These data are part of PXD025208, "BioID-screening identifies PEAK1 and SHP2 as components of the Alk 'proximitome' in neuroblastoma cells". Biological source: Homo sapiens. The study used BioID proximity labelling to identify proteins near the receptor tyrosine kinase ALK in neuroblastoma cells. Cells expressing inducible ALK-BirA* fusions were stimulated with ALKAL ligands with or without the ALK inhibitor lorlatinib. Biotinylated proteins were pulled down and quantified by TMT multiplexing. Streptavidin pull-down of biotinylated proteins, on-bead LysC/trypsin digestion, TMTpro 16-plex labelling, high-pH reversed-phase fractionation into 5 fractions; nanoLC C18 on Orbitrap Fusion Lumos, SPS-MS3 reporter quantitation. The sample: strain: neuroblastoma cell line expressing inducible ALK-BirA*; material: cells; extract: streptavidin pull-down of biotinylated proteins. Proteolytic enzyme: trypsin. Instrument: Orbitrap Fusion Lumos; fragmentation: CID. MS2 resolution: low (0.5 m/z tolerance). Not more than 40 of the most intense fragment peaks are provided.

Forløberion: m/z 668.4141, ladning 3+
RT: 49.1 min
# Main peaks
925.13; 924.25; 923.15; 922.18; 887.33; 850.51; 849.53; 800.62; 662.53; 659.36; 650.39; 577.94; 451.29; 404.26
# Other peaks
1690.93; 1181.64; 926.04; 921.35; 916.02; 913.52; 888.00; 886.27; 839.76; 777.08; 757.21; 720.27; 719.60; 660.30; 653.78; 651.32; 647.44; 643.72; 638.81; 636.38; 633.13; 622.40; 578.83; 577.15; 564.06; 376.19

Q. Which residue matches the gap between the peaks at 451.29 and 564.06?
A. Subtraction gives 112.77, which matches the residue mass of leucine or isoleucine (L/I) (113.08).

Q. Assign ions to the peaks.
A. 451.29 is y1 | 564.06 is y2 | 849.53 is y5 | 757.21 is y9²⁺ | 800.62 is y10²⁺ | 404.26 is b1 | 577.94 is b6²⁺ | 720.27 is b9²⁺ | 777.08 is b10²⁺ | 647.44 is b4-H2O | 376.19 is a1 | 662.53 is precursor-H2O³⁺ | 850.51 is y5+i

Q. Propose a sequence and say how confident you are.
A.
1. [TMTpro]-VSSSGK[TMTpro]PTSLK[TMTpro], probability 99%

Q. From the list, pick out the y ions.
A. y1, y2, y5, y9 and y10.

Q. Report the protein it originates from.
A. Microtubule-associated tumor suppressor 1 (MTUS1, Q9ULD2), residues 759 to 769.

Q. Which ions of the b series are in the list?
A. b1, b6, b9 and b10.

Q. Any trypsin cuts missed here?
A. No site was missed.